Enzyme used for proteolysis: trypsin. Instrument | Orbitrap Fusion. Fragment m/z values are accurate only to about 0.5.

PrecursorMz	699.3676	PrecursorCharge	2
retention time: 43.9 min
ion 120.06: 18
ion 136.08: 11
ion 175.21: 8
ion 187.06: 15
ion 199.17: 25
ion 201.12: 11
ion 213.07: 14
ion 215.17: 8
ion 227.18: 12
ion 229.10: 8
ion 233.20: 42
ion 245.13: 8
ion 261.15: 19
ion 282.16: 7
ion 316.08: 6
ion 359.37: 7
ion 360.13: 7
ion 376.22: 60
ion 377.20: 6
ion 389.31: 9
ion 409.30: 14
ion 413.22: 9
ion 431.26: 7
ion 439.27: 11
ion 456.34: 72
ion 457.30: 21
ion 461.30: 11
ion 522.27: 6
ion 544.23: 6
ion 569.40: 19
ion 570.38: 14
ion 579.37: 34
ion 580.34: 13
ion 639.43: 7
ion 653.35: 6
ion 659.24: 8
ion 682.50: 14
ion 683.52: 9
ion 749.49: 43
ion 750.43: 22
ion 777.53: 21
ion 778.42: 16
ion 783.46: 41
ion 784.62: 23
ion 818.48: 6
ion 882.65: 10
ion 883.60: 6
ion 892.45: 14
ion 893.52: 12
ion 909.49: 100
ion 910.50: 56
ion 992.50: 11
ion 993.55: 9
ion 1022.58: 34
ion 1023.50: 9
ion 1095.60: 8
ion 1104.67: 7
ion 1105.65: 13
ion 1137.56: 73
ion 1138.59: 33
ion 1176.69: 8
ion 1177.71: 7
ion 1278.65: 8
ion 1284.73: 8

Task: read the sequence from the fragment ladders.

Neutral precursor mass: 1396.721 Da, from m/z 699.3676 at charge 2+.

y ions read from the C-terminal end; the starting point is water plus a proton (19.018):
y1 175.21: +156.19 = R
y3 409.30: +234.09 = a gap that could be A + Y, or F + S, or H + P, or M(+15.99) + S
y4 522.27: +112.97 = L/I
y5 579.37: +57.10 = G
y7 749.49: +170.12 = a gap that could be A + V, or G + L/I
y8 909.49: +160.00 = C(+57.02)
y9 1022.58: +113.09 = L/I
y10 1137.56: +114.98 = D
y11 1284.73: +147.17 = F
MH+ minus the last y ion: 113.00 = L/I

b series | from N-terminus | start H+ (1.007):
b2 261.15: +260.14 = a gap that could be E + M, or F + L/I, or L/I + M(+15.99), or P + Y
b3 376.22: +115.07 = D

These singly charged ions give only part of the sequence: LFDLC(cam){170.12}GL{234.09}R. L stands for leucine or isoleucine, which have the same mass.

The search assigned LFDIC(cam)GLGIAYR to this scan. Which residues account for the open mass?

GL weighs 170.106, for the gap of 170.12.
AY weighs 234.100, for the gap of 234.09.
The whole peptide comes to 1396.717 Da, against 1396.721 measured.

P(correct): 99%
Ion assignments: 175.21 is y1, 409.30 is y3, 522.27 is y4, 579.37 is y5, 749.49 is y7, 909.49 is y8, 1022.58 is y9, 1137.56 is y10, 569.40 is y10++, 1284.73 is y11, 261.15 is b2, 376.22 is b3, 892.45 is y8-NH3, 233.20 is a2, 461.30 is a4, 120.06 is immonium F, 136.08 is immonium Y, 377.20 is b3 13C, 580.34 is y5 13C, 750.43 is y7 13C, 910.50 is y8 13C, 1023.50 is y9 13C, 1138.59 is y10 13C